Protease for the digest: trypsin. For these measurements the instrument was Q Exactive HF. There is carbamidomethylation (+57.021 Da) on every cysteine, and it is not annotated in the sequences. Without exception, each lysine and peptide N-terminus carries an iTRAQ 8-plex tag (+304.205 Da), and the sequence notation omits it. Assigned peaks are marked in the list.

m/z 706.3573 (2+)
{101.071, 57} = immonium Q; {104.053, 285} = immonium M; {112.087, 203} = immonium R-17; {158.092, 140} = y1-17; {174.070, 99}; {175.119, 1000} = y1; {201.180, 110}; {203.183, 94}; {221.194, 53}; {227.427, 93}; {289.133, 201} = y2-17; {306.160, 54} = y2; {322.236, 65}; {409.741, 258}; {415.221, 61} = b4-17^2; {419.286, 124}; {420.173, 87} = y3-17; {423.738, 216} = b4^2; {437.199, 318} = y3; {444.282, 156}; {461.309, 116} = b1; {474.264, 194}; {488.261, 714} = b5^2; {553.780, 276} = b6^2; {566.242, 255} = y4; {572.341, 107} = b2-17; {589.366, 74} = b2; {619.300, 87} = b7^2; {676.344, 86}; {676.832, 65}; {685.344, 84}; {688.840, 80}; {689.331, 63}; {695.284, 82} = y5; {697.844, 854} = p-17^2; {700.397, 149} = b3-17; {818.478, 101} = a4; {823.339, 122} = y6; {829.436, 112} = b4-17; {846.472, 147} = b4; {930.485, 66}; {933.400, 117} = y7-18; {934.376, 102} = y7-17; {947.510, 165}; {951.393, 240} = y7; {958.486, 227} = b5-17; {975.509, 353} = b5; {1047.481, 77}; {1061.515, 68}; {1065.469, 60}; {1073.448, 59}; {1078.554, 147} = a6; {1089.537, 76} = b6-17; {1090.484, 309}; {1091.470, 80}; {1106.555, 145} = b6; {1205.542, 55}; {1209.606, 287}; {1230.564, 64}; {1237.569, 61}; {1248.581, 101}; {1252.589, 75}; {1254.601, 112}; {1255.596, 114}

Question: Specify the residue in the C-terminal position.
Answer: Arginine, written R.

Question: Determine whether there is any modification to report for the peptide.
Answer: No, none to report.

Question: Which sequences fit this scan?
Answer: RQQEEMMR
Probability correct: 0.99
Lower-ranked matches: n/a

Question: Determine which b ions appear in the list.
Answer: b1, b2, b4, b5, b6 and b7.

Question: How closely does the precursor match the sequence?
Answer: The mass error is -1.0 ppm, as the calculated m/z is 706.3580.

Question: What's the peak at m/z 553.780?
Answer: Ion b6^2 is the peak at m/z 553.780: the first 6 residues (RQQEEM), charge 2+.

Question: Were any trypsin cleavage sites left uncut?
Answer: Missed cleavage count: 1; located after R1.